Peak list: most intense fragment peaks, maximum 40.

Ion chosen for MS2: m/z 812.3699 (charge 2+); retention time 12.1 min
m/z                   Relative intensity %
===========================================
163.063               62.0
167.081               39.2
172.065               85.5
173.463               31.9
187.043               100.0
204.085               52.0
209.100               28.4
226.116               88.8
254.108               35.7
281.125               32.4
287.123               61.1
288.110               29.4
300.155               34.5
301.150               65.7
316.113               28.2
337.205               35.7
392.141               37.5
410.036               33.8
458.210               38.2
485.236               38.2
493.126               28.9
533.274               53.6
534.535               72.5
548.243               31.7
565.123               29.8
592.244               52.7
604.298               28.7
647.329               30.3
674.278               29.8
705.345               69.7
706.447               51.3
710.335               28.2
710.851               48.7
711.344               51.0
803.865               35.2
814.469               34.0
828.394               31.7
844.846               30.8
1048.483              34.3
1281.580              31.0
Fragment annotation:
705.345	y6+
533.274	y4+
803.865	precursor-NH3++
300.155	b3+
1048.483	y9+
604.298	y5+
Proposed sequence: LGEEFDEVTADDRK (prob. 0.90)
Modified residues: none
Explained intensity: 15%
Precursor neutral mass: 1622.725 Da
Order not shown by the fragments: L1-E3, E4-F5, D6-V8, D11-K14

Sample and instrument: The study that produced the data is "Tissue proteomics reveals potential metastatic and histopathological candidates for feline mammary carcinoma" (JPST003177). Tissue protein extraction and digestion, shotgun LC-MS/MS proteomics. Digestion was done with trypsin.